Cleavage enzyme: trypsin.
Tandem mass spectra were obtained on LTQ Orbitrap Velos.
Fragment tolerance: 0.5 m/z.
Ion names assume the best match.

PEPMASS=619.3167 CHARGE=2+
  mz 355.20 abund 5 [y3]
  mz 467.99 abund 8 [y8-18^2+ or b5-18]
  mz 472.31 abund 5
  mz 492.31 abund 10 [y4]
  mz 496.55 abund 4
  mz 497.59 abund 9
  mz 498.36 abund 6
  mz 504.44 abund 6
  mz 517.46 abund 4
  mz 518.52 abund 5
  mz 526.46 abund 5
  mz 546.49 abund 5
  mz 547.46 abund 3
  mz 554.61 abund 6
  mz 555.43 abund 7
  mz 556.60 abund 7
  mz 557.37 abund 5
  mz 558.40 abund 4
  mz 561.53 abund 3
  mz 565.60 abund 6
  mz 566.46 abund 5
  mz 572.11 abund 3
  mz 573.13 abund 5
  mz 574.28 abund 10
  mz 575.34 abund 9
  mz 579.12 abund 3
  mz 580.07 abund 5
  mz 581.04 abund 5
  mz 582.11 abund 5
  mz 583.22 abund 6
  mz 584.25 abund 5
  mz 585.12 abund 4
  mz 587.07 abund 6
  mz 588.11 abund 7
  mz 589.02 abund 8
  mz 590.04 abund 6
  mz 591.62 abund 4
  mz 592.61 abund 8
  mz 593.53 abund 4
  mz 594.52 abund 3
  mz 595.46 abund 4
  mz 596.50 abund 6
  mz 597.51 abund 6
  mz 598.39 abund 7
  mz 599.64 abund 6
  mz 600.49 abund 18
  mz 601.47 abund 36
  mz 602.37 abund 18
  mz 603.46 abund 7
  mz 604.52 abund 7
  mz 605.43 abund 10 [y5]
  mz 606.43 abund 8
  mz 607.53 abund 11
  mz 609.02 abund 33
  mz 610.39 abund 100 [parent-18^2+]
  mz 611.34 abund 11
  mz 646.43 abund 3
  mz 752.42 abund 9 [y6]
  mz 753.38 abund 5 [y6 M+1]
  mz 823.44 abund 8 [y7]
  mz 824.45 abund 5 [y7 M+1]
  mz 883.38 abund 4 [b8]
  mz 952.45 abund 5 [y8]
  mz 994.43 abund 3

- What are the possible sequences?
  EGVEAFIHHAK, probability 99%

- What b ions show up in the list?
  b8.

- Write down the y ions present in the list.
  y3, y4, y5, y6, y7 and y8.

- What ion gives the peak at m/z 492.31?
  m/z 492.31, ion y4, the last 4 residues (HHAK), charge 1+.